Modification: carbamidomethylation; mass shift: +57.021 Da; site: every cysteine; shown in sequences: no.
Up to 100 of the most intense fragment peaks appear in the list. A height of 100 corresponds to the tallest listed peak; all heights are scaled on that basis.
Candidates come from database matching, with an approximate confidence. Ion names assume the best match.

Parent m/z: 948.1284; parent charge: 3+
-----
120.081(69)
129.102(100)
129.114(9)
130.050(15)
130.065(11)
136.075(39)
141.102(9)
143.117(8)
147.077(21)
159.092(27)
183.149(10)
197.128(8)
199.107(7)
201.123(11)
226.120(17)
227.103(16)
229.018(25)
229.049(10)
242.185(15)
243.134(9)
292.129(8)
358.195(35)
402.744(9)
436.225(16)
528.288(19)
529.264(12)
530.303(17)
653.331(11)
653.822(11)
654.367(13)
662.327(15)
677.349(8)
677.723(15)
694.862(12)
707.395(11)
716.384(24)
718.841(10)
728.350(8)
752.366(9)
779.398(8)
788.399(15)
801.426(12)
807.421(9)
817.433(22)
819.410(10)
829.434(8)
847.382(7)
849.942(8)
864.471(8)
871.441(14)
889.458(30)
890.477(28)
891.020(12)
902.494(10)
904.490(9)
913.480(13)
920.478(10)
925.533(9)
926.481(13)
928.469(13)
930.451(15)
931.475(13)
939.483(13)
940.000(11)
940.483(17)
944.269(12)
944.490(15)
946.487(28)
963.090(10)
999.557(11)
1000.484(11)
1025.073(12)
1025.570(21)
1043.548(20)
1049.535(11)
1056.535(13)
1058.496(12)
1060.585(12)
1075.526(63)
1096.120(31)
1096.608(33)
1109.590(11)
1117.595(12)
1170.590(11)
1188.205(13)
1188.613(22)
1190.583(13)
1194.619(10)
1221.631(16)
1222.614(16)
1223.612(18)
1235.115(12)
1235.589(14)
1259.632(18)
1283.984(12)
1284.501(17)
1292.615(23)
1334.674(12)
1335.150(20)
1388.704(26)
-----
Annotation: b2-NH3++ at 120.081; a1 at 129.114; y1-NH3 at 130.050; imm(Y) at 136.075; y1 at 147.077; imm(W) at 159.092; y2-NH3 at 243.134; b8-H2O++ at 436.225; b5 at 528.288; b9-H2O++ at 529.264; y4 at 530.303; b11-H2O++ at 653.331; b11-NH3++ at 653.822; b11++ at 662.327; y5 at 716.384; b12-H2O++ at 718.841; b7 at 788.399; y6 at 817.433; b8-H2O at 871.441; b8 at 889.458; y7-H2O at 928.469; y7 at 946.487; b9-NH3 at 1058.496; b9 at 1075.526; y9-H2O at 1170.590; y9 at 1188.613; b10 at 1222.614; b10 isotope at 1223.612; y10 at 1259.632; y11 at 1388.704
Ranking:
1. RVASNPYTWFTMEALEETWRNLQ, secure
Modified residues: none
Molecular formula: C128H188N34O38S
Calculated mass: 2841.3544 Da
Precursor error: +3.1 ppm
Bonds covered: 14 of 22
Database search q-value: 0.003
Taxon: Homo sapiens
Termini: one end was not made by the enzyme

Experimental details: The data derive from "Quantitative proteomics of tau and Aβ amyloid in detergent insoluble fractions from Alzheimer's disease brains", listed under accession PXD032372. The sample material stems from Homo sapiens. Recorded for this sample: material: frontal cortex; clinical group: Alzheimer's disease. The enzyme used for digestion was Lys-N. Mass spectrometer Orbitrap Eclipse, fragmentation HCD.